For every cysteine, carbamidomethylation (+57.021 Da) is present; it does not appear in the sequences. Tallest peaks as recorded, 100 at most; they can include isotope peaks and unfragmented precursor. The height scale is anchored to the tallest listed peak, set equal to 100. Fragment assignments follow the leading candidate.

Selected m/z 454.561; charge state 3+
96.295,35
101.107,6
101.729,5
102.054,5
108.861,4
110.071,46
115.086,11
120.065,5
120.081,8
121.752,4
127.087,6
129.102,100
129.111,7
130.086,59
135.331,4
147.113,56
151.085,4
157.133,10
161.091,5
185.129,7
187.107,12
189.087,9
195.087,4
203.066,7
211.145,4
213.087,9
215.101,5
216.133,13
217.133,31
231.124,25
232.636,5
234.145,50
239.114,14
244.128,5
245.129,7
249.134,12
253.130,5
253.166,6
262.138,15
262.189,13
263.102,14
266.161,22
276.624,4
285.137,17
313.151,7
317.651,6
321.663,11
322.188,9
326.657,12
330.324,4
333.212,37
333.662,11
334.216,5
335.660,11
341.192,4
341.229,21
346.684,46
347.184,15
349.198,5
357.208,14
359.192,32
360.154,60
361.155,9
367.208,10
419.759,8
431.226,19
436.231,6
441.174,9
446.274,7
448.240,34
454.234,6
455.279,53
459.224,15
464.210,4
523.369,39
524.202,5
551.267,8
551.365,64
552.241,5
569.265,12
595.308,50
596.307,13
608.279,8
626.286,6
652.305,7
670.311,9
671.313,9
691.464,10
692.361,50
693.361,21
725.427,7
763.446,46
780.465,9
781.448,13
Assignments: 147.113 y1 +K | 234.145 y2 +S | 333.212 y3 +V | 448.240 y4 +D | 595.308 y5 +F | 692.361 y6 +P | 346.684 y6 2+ | 266.161 b2 +KH | 367.208 b3 +T | 569.265 b5 +SD | 285.137 b5 2+ | 670.311 b6 +T | 335.660 b6 2+ | 608.279 b11 2+ | 129.102 y1-H2O | 130.086 y1-NH3 | 216.133 y2-H2O | 249.134 b2-NH3 | 349.198 b3-H2O | 436.231 b4-H2O | 552.241 b5-NH3 | 276.624 b5-NH3 2+ | 652.305 b6-H2O | 326.657 b6-H2O 2+ | 101.107 a1 | 161.091 internal-TS-CO | 187.107 internal-VS | 189.087 internal-TS | 203.066 internal-SD | 215.101 internal-DV | 217.133 internal-PF-CO | 239.114 internal-HT | 245.129 internal-PF | 263.102 internal-FD | 360.154 internal-PFD | 441.174 internal-HTSD | 459.224 internal-PFDV | 110.071 Imm-H | 120.081 Imm-F | 334.216 y3 M+1 | 347.184 y6 2+ M+1 | 361.155 internal-PFD M+1 | 596.307 y5 M+1 | 693.361 y6 M+1
ID: KHTSDTPFDVSK [confident, 99%]
Modified residues: none | Formula: C59H92N16O21 | Bond coverage: 9 of 11 | Species: Escherichia coli | Observed mass: 1360.661 Da | Residues the ladder does not order: K1-H2, S4-D5

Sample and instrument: The biological source of the sample is Escherichia coli. The protease used was trypsin. Peptides were fragmented with HCD and the spectra were recorded on Q Exactive.